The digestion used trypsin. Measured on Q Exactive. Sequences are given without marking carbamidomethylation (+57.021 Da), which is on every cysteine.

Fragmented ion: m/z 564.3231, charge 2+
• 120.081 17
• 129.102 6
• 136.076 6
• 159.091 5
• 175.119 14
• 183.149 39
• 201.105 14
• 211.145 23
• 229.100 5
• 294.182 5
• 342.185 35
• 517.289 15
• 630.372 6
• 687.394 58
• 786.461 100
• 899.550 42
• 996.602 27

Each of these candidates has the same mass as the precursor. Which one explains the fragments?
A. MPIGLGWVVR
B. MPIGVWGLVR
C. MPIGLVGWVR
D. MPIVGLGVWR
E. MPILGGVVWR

Selected: D, MPIVGLGVWR.

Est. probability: 99%
Identified fragments: 175.12 is y1 | 517.29 is y4 | 630.37 is y5 | 687.39 is y6 | 786.46 is y7 | 899.55 is y8 | 996.60 is y9 | 229.10 is b2 | 342.19 is b3 | 201.11 is a2 | 183.15 is internal PI-CO | 211.15 is internal PI | 159.09 is W immonium